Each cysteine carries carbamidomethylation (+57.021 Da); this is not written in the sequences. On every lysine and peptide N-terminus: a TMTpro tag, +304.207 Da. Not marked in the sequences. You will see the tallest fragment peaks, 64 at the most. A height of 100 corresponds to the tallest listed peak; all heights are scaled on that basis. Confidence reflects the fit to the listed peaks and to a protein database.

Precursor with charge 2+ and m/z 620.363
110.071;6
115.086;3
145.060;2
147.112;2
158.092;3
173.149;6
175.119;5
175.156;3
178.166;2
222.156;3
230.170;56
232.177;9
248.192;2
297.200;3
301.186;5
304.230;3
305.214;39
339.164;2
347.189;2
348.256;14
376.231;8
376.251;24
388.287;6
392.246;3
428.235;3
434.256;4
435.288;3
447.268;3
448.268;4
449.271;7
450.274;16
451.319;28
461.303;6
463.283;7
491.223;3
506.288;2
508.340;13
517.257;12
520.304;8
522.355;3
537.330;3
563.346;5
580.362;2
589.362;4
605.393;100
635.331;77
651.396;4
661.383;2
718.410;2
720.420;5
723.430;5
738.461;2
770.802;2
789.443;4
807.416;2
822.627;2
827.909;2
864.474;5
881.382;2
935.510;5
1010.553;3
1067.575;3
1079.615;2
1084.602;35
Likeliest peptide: ASGDPGK
Confidence: almost certain
Mods: only the fixed ones | Molecular formula: C41[13C]14H92N10[15N]4O17 | Share of listed intensity explained: 53% | Backbone bonds with an ion: 6 of 6 | Protein's organism: Mus musculus
Annotation:
110.071;6 = ?
115.086;3 = ?
145.060;2 = internal SG
147.112;2 = ?
158.092;3 = ?
173.149;6 = ?
175.119;5 = ?
175.156;3 = ?
178.166;2 = ?
222.156;3 = ?
230.170;56 = ?
232.177;9 = ?
248.192;2 = ?
297.200;3 = ?
301.186;5 = ?
304.230;3 = ?
305.214;39 = whole tag
339.164;2 = ?
347.189;2 = ?
348.256;14 = a1
376.231;8 = ?
376.251;24 = b1
388.287;6 = ?
392.246;3 = ?
428.235;3 = ?
434.256;4 = ?
435.288;3 = a2
447.268;3 = ?
448.268;4 = ?
449.271;7 = ?
450.274;16 = ?
451.319;28 = y1
461.303;6 = ?
463.283;7 = b2
491.223;3 = ?
506.288;2 = ?
508.340;13 = y2
517.257;12 = ?
520.304;8 = b3
522.355;3 = ?
537.330;3 = ?
563.346;5 = ?
580.362;2 = ?
589.362;4 = ?
605.393;100 = y3
635.331;77 = b4
651.396;4 = ?
661.383;2 = ?
718.410;2 = ?
720.420;5 = y4
723.430;5 = ?
738.461;2 = ?
770.802;2 = ?
789.443;4 = ?
807.416;2 = ?
822.627;2 = ?
827.909;2 = ?
864.474;5 = y6
881.382;2 = ?
935.510;5 = ?
1010.553;3 = ?
1067.575;3 = ?
1079.615;2 = ?
1084.602;35 = ?

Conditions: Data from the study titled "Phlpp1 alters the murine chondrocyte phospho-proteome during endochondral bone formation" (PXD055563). The sample was sourced from Mus musculus. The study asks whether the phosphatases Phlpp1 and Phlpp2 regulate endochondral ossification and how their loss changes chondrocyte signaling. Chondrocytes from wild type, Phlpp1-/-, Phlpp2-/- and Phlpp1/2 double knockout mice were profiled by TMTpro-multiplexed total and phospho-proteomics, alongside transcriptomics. Experimental condition: material: chondrocytes; extract: total protein (unenriched); fraction: 01. Cleavage enzyme: trypsin. Spectra were acquired on Orbitrap Fusion Lumos.